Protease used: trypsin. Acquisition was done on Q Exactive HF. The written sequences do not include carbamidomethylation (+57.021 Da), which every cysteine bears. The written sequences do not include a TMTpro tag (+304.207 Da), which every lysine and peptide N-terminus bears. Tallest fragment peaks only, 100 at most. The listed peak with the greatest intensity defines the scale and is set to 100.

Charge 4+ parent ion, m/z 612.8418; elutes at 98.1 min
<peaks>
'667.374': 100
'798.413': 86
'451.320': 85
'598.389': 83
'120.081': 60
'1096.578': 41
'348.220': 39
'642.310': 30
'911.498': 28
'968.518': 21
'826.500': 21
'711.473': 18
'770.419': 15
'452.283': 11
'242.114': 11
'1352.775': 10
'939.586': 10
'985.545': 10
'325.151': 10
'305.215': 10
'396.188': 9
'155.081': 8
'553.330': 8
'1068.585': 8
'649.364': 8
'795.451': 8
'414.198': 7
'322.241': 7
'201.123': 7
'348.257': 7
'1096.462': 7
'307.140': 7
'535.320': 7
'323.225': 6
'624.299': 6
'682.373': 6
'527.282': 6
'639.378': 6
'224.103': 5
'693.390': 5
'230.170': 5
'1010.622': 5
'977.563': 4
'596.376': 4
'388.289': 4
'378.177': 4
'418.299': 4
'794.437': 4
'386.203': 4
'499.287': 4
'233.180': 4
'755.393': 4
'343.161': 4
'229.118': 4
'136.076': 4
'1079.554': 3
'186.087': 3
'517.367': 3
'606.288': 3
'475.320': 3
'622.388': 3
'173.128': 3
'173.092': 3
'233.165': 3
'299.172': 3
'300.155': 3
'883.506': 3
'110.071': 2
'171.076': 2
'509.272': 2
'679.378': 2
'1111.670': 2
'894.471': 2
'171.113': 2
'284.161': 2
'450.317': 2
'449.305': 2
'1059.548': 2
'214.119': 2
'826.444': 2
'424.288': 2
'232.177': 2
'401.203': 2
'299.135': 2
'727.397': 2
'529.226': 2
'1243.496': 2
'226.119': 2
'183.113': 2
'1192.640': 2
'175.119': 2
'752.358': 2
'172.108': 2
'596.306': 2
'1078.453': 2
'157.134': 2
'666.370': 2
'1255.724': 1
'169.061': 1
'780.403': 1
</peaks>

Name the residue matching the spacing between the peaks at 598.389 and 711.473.
Measured gap 113.084 versus residue mass 113.084: a match to leucine or isoleucine (L/I).

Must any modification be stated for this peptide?
None to report.

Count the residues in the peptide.
It has 17 residues.

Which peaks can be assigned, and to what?
120.08 → imm(F)
155.08 → internal PG
171.11 → internal LG
173.09 → internal TA
186.09 → internal GQ
201.12 → internal LD-CO
224.10 → internal PGS-H2O
226.12 → internal QP
229.12 → internal LD
242.11 → internal PGS
299.17 → internal LGQ
300.16 → internal ALD
305.22 → cleaved tag
343.16 → internal PGST
401.20 → internal TALD
414.20 → internal PGSTA
424.29 → a1
451.32 → y1
452.28 → b1
527.28 → internal PGSTAL
535.32 → b2-H2O
553.33 → b2
598.39 → y2
639.38 → a3
649.36 → b3-H2O
667.37 → b3
711.47 → y3
770.42 → a4
780.40 → b4-H2O
798.41 → b4
826.50 → y4
883.51 → a5
894.47 → b5-NH3
911.50 → b5
939.59 → y5
968.52 → b6
1010.62 → y6
1068.59 → a7
1079.55 → b7-NH3
1096.58 → b7
1111.67 → y7
1255.72 → y9
1352.78 → y10

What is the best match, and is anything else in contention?
FTNMLGQPGSTALDLFK - 99%

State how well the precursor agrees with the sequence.
That is an error of +0.1 ppm, since the calculated m/z is 612.8418.

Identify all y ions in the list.
y1, y2, y3, y4, y5, y6, y7, y9 and y10.

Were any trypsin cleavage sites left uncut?
Missed sites: 0.